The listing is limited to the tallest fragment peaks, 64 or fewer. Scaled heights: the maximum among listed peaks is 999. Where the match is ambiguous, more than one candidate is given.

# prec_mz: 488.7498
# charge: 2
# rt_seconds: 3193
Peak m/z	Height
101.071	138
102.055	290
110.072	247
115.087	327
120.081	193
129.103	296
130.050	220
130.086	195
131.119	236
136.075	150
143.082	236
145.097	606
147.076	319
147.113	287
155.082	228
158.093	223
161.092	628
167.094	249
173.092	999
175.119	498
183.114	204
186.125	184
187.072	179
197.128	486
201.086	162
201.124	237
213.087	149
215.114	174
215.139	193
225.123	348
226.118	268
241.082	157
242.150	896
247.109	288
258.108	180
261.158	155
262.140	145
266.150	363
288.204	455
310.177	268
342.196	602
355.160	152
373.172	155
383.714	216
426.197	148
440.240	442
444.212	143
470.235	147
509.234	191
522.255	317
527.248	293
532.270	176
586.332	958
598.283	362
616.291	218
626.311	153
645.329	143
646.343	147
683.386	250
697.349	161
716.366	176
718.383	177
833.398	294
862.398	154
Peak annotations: 173.09 (b2); 161.09 (y2); 145.10 (a2); 598.28 (b7-H2O); 527.25 (b6-H2O); 102.06 (imm(E)); 226.12 (b3-H2O); 143.08 (y2-H2O); 155.08 (b2-H2O); 616.29 (b7); 697.35 (b8-H2O); 373.17 (b4); 355.16 (b4-H2O); 426.20 (b5-H2O); 262.14 (y3); 444.21 (b5)
Top hit: ATAEATAVTAA (99%)
Chemical formula: C40H69N11O17; Error: -2.3 ppm; Matched intensity: 28%; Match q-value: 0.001; Protein match: High molecular mass nuclear antigen (O57580); Location: 181-191; Termini: one end was not made by the enzyme

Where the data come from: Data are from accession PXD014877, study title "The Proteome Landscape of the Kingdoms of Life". Sample details: organism: Gallus gallus; fraction: high-pH fraction 7. Protein digestion was performed with trypsin. Peptides were fragmented with HCD and the spectra were recorded on Q Exactive.